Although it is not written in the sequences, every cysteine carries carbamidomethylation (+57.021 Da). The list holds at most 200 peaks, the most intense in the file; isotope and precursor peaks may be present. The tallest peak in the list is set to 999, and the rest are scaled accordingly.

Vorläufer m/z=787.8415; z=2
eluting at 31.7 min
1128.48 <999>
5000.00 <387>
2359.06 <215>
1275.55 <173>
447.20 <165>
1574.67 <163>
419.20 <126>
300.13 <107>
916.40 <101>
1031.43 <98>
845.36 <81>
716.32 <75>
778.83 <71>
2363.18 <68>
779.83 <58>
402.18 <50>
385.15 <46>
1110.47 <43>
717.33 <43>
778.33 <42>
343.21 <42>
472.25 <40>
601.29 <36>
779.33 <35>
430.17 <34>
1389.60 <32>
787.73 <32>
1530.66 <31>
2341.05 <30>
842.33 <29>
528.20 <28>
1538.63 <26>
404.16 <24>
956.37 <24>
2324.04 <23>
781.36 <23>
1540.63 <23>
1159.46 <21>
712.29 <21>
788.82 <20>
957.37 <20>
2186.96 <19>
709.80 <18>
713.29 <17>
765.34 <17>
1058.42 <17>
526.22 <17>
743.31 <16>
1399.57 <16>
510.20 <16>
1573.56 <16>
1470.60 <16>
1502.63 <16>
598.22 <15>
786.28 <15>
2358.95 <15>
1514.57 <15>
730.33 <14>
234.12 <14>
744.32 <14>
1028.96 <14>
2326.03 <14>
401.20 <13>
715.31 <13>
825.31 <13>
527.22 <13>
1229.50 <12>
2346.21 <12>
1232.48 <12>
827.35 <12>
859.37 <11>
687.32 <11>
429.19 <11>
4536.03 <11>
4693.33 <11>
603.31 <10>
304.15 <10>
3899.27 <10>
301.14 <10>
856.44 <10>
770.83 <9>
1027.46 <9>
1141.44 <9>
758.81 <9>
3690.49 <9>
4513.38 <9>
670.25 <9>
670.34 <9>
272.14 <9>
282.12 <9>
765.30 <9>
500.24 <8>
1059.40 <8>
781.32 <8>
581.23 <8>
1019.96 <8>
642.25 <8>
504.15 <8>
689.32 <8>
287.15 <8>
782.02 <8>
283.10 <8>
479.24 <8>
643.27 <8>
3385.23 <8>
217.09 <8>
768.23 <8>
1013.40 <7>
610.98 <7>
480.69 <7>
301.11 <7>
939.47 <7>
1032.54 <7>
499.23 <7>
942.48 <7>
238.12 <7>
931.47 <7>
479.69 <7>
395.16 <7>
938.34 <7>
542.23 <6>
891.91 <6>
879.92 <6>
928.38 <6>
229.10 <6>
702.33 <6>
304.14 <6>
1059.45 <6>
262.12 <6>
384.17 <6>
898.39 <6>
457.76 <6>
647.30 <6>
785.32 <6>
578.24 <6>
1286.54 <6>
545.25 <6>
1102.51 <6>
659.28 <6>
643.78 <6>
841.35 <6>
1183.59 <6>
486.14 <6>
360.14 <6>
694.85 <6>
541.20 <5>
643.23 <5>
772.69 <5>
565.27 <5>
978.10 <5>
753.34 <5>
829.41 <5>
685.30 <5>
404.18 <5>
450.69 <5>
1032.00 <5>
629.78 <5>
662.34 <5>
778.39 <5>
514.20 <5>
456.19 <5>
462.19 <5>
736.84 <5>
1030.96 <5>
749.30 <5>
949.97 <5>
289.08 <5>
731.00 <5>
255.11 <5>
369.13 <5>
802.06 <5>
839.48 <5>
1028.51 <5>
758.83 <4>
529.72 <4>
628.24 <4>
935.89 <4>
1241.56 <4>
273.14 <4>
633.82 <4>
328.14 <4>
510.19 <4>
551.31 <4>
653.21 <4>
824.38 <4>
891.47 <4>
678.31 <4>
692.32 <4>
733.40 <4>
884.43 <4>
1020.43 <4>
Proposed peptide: ANNFPDAEDEEPAR
ID confidence: 99%
Bond coverage: 10 of 13 | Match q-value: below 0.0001 | Order taken from the database: A1-N2, P12-R14
Peak labels: 343.21 (y(3)), 472.25 (y(4)), 601.29 (y(5)), 716.32 (y(6)), 845.36 (y(7)), 916.40 (y(8)), 1031.43 (y(9)), 1128.48 (y(10)), 1275.55 (y(11)), 1389.60 (y(12)), 300.13 (b(3)), 447.20 (b(4)), 659.28 (b(6)), 730.33 (b(7)), 859.37 (b(8)), 1232.48 (b(11)), 827.35 (y(7)-H2O), 898.39 (y(8)-H2O), 1110.47 (y(10)-H2O), 743.31 (y(13)-H2O++), 282.12 (b(3)-H2O), 283.10 (b(3)-NH3), 429.19 (b(4)-H2O), 430.17 (b(4)-NH3), 642.25 (b(6)-NH3), 841.35 (b(8)-H2O), 842.33 (b(8)-NH3), 956.37 (b(9)-H2O), 272.14 (a(3)), 419.20 (a(4)), 702.33 (a(7)), 778.83 (parent-H2O++), 1574.67 (parent), 234.12 (NF-CO internal), 262.12 (NF internal), 528.20 (PDAED internal), 717.33 (y(6) M+1), 779.33 (parent-H2O++ M+1), 779.83 (parent-H2O++ M+2), 957.37 (b(9)-H2O M+1)

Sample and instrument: Source organism: Adineta vaga. Sample conditions: material: whole animal soluble protein extract. Peptides were produced with trypsin as the protease. Measured on timsTOF Pro.